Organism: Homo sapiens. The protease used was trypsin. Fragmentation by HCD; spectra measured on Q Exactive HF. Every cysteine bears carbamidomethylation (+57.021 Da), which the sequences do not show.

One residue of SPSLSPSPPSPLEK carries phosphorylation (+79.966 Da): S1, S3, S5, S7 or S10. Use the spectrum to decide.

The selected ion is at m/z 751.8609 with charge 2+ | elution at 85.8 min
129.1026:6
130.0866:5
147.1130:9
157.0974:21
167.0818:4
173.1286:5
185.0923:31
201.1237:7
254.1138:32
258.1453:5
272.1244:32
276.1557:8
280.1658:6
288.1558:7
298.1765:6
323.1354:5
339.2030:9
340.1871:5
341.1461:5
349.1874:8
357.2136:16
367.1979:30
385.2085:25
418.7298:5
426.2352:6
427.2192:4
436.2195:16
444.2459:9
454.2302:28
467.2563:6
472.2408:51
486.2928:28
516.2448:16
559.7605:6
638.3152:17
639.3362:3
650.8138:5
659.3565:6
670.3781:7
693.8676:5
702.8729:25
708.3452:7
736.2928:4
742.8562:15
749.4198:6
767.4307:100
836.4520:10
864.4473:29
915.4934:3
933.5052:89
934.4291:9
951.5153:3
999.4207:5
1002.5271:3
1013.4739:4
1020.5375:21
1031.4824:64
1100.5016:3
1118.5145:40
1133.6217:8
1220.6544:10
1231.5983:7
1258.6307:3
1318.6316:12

Looking at b5 at 472.2408, y9^2 at 516.2448 and y9 at 1031.4824, the match is with S7, not with S5. When tested against y6 at 670.3781, b7 at 736.2928 and y7 at 767.4307, the placement at S7 holds and the placement at S10 does not. The ions b5 at 472.2408, y9 at 1031.4824 and y10 at 1118.5145 fit S7 and not S3. Position of the modification: S7. Written out: SPSLSPS[Phospho]PPSPLEK.

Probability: 99%
Fragment annotation: 129.10 y1-H2O; 130.09 y1-NH3; 147.11 y1; 157.10 a2; 167.08 b2-H2O; 173.13 SL-CO internal; 185.09 b2; 201.12 SL internal; 254.11 b3-H2O; 258.15 y2-H2O; 272.12 b3; 276.16 y2; 280.17 PSL-H2O internal; 288.16 SLS internal; 298.18 PSL internal; 340.19 PLE internal; 357.21 a4; 367.20 b4-H2O; 385.21 b4; 418.73 y8-H3PO4^2; 427.22 SPLE internal; 444.25 a5; 454.23 b5-H2O; 467.26 y9-H3PO4^2; 472.24 b5; 486.29 y4; 516.24 y9^2; 559.76 y10^2; 638.32 b7-H3PO4; 650.81 y12-H2O^2; 659.36 y13-H3PO4^2; 670.38 y6; 702.87 precursor-H3PO4^2; 708.35 y13^2; 736.29 b7; 742.86 precursor-H2O^2; 749.42 y7-H2O; 767.43 y7; 836.45 y8-H3PO4; 933.51 y9-H3PO4; 934.43 y8; 999.42 b10-H2O; 1013.47 y9-H2O; 1020.54 y10-H3PO4; 1031.48 y9; 1100.50 y10-H2O; 1118.51 y10; 1133.62 y11-H3PO4; 1220.65 y12-H3PO4; 1231.60 y11; 1258.63 b13-H3PO4; 1318.63 y12